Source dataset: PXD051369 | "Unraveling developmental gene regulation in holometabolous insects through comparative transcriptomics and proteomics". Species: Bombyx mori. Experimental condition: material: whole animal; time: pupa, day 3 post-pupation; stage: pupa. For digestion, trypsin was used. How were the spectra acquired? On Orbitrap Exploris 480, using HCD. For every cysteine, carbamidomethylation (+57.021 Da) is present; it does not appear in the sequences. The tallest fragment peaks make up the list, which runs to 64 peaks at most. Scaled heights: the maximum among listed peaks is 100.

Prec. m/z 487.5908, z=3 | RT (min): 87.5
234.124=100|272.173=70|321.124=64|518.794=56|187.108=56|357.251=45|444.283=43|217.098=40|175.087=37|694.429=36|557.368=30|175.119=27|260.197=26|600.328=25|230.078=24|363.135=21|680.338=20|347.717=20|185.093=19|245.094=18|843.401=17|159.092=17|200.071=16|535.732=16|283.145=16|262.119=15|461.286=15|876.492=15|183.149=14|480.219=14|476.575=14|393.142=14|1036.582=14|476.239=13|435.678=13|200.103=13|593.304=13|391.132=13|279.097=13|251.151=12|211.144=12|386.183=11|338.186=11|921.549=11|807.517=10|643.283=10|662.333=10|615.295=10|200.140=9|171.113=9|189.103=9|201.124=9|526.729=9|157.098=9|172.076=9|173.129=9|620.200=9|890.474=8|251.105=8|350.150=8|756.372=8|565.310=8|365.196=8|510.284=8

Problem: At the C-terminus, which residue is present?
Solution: K (lysine).

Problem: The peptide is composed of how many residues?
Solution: Length: 12 residues.

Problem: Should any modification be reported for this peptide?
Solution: No, there is none to report.

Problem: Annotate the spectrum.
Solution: 234.124 (a2), 245.094 (b2-NH3), 260.197 (y2), 262.119 (b2), 338.186 (internal HLS), 347.717 (y6 2+), 357.251 (y3), 365.196 (internal NLH), 393.142 (internal YDN), 444.283 (y4), 461.286 (y8 2+), 480.219 (internal DNLH), 510.284 (y9-NH3 2+), 518.794 (y9 2+), 557.368 (y5), 600.328 (y10 2+), 694.429 (y6), 807.517 (y7), 921.549 (y8), 1036.582 (y9)

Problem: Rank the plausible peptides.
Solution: NFYDNLHLSPLK
Probability: 99%

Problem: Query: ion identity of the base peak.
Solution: It is a2 at m/z 234.124: the first 2 residues (NF), charge 1+, minus CO.

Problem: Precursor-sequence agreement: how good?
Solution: Since the calculated m/z is 487.5893, the error works out to +3.1 ppm.